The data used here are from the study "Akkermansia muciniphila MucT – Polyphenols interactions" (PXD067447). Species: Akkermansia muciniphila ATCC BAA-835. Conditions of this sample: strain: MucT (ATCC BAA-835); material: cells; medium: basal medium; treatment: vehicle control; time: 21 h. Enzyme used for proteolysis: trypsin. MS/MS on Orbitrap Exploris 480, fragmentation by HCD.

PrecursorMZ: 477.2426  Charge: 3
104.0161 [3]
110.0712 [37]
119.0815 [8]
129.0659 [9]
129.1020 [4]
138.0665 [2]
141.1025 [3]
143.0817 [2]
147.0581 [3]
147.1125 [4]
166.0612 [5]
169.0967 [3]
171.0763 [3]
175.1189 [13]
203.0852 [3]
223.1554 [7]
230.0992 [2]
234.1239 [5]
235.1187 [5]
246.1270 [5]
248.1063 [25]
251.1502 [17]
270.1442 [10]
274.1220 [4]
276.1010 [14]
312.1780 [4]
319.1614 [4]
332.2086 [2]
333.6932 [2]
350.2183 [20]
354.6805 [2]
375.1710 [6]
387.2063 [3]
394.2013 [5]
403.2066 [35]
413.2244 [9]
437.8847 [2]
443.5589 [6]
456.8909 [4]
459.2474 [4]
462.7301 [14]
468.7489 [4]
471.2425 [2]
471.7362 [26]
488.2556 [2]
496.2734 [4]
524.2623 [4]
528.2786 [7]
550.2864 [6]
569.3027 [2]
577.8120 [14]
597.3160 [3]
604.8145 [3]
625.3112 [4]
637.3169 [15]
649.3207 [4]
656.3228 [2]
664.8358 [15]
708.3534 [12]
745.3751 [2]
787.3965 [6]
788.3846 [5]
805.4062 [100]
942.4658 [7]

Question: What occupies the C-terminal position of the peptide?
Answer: Arginine, i.e. R.

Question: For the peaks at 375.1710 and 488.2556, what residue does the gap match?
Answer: For a gap of 113.0846, the match is leucine or isoleucine (L/I), with residue mass 113.0841.

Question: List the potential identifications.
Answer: TC(pam)VLHPASHTHR
Probability: 90%
Runners-up: none

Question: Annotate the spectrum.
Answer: y1+ at 175.1189, y2+ at 312.1780, y3+ at 413.2244, y4+ at 550.2864, y5+ at 637.3169, y5++ at 319.1614, y6+ at 708.3534, y6++ at 354.6805, y7+ at 805.4062, y7++ at 403.2066, y8+ at 942.4658, y8++ at 471.7362, y9++ at 528.2786, y10++ at 577.8120, y11++ at 664.8358, y11+++ at 443.5589, b2+ at 276.1010, b3+ at 375.1710, b4+ at 488.2556, b5+ at 625.3112, y7-H2O+ at 787.3965, y7-NH3+ at 788.3846, y7-H2O++ at 394.2013, y8-H2O++ at 462.7301, y10-NH3++ at 569.3027, y11-NH3++ at 656.3228, a2+ at 248.1063, a5+ at 597.3160, p-H2O+++ at 471.2425, int PA-CO at 141.1025, int PA at 169.0967, int LH-CO at 223.1554, int HP at 235.1187, int C(pam)V-CO at 246.1270, int LH at 251.1502, int C(pam)V at 274.1220, int VLH at 350.2183, int C(pam)VL at 387.2063, int C(pam)VLH at 524.2623, imm H at 110.0712